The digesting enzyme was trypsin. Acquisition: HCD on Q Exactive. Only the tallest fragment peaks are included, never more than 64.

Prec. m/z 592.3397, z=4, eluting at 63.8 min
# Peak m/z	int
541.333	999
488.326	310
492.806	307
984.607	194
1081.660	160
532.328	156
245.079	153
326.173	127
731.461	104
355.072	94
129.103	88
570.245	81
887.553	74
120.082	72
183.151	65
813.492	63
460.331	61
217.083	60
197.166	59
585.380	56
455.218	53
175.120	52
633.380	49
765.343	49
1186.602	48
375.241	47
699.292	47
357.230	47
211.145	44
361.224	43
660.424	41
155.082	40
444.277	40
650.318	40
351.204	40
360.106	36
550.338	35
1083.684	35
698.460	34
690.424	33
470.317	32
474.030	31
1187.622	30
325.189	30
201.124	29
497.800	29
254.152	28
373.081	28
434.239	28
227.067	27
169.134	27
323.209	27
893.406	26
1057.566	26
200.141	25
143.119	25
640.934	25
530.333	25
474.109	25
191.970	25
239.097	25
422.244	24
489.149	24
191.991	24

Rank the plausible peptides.
KFVIPLDEDEVPPGVAKPLFR, 0.99

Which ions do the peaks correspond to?
120.082 (immonium F), 155.082 (internal-PG), 175.120 (y1), 183.151 (internal-IP-CO), 200.141 (internal-AK), 211.145 (internal-IP), 217.083 (internal-DE-CO), 227.067 (internal-DE-H2O), 245.079 (internal-DE), 254.152 (internal-PGV), 325.189 (internal-PGVA), 326.173 (internal-PLD), 351.204 (internal-VPPG), 357.230 (b3-H2O), 360.106 (internal-DED), 361.224 (y10+++), 375.241 (b3), 422.244 (internal-PPGVA), 444.277 (y8++), 455.218 (internal-PLDE), 460.331 (a4), 470.317 (b4-H2O), 488.326 (b4), 489.149 (internal-DEDE), 492.806 (y9++), 532.328 (y4), 541.333 (y10++), 550.338 (internal-PPGVAK), 570.245 (internal-PLDED), 585.380 (b5), 660.424 (y5), 698.460 (b6), 699.292 (internal-PLDEDE), 731.461 (y6), 813.492 (b7), 887.553 (y8), 984.607 (y9), 1057.566 (b9), 1081.660 (y10), 1186.602 (b10)

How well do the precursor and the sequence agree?
The mass error is +10.6 ppm, as the calculated m/z is 592.3334.

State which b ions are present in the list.
b3, b4, b5, b6, b7, b9 and b10.